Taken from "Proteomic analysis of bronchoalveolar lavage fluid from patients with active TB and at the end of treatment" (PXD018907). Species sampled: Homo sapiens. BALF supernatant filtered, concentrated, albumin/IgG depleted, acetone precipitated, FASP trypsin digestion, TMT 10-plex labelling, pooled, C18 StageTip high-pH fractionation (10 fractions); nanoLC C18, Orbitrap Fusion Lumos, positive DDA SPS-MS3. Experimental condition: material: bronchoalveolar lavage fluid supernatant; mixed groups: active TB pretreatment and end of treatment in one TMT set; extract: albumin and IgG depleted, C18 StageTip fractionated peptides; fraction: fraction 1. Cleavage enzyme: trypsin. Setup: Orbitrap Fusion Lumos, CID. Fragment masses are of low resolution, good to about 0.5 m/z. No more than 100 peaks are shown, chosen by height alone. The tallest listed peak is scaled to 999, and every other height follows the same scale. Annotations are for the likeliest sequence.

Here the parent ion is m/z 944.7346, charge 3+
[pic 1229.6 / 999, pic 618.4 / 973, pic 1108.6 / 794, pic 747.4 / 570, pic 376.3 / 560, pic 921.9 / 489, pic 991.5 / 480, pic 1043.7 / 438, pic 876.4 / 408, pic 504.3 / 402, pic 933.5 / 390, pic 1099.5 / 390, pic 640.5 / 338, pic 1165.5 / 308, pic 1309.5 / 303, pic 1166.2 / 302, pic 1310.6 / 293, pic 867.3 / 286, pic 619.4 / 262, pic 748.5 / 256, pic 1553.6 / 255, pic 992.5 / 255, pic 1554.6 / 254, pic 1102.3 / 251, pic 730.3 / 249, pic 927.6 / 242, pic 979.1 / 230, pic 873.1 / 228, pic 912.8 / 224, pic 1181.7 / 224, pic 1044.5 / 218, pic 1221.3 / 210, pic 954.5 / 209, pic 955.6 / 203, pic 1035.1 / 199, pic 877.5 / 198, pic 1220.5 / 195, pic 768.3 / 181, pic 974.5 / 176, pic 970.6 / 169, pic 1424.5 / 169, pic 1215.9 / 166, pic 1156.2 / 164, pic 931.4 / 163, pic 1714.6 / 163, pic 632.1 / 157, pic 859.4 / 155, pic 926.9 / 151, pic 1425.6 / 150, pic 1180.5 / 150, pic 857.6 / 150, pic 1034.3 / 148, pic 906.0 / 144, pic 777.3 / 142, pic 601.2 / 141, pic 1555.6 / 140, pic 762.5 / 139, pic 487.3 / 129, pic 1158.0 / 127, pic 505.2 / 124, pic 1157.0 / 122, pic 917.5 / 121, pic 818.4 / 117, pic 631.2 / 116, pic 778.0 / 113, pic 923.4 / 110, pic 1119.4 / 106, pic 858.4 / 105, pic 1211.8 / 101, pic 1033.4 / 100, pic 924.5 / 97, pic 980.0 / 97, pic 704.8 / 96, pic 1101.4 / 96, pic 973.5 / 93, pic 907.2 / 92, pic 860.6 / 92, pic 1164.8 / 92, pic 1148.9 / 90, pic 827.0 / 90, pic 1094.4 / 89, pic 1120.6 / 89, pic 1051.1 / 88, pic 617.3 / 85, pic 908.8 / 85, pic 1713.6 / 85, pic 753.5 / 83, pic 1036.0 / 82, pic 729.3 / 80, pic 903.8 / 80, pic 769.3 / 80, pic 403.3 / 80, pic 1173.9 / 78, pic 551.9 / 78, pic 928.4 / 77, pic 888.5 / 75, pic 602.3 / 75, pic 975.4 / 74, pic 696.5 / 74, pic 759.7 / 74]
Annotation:
376.3: y1
403.3: b3
487.3: y2-NH3
504.3: y2
505.2: y2 M+1
618.4: y3
619.4: y3 M+1
631.2: b5
640.5: y8++
747.4: y4
748.5: y4 M+1
762.5: y10++
768.3: b6
769.3: b6 M+1
777.3: b12++
827.0: y11++
857.6: b13++
859.4: y5-NH3
860.6: y5-NH3 M+1
876.4: y5
877.5: y5 M+1
954.5: b7
973.5: y6-H2O
974.5: y6-NH3
975.4: y6-NH3 M+1
979.1: b15++
991.5: y6
992.5: y6 M+1
1033.4: b8-H2O or y14++
1043.7: b16++
1101.4: y15++
1166.2: y16++
1180.5: b9
1309.5: b10
1310.6: b10 M+1
1424.5: b11
1425.6: b11 M+1
1553.6: b12
1554.6: b12 M+1
1713.6: b13
Rank 1: DTWVEHWPEEDEC(cam)QDEENQK(tmt)
How sure: near certain
Modifications: carbamidomethylation on C13 and a TMT 6/10/11-plex tag on K20 | Molecular formula: C117[13C]4H171N30[15N]O46S | Bond coverage: 16 of 19 | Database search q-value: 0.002 | Source protein: Complement C3 (C3, P01024) | Organism: Homo sapiens